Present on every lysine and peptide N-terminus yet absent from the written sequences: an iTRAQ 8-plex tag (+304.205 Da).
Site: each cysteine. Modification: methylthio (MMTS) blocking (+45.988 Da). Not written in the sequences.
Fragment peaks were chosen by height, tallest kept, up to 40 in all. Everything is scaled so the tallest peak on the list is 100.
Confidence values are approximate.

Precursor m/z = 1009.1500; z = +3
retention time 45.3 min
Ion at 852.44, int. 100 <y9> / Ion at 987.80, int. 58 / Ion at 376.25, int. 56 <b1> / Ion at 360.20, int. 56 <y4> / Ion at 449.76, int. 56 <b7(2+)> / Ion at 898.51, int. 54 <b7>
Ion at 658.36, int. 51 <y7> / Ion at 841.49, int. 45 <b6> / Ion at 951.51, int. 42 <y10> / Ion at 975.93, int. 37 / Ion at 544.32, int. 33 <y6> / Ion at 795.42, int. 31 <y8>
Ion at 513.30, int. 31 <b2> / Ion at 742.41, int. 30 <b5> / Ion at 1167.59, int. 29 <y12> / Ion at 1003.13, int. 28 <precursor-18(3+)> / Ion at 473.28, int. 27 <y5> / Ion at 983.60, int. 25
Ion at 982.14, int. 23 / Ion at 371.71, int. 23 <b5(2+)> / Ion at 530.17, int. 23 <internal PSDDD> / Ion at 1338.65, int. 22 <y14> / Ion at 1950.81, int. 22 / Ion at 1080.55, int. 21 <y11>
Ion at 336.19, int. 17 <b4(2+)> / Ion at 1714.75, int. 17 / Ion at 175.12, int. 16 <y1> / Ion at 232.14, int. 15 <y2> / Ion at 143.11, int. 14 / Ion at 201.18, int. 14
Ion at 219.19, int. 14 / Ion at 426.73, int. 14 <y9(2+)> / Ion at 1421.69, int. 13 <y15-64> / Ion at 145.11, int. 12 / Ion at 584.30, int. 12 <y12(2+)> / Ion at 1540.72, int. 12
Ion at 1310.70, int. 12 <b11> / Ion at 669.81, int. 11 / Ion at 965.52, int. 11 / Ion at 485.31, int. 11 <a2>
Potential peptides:
- AHGTAVGLPSDDDM[Oxidation]GNSEVGHNALGAGR (confidence 99%)
Theoretical neutral mass: 3024.4262 Da
Explained intensity: 76%
Backbone bonds with an ion: 19 of 27
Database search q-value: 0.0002
Stretches of unproven order: G3-T4, L8-D11, D12-M14, G15-N16, G25-A26

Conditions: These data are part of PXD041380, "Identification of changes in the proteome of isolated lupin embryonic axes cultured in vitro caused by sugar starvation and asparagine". The study covers Lupinus albus and Lupinus mutabilis. Conditions of this sample: material: embryonic axes; time: 96 h in vitro culture; medium: Heller medium. Digestion protease: trypsin. The instrument used was Q Exactive.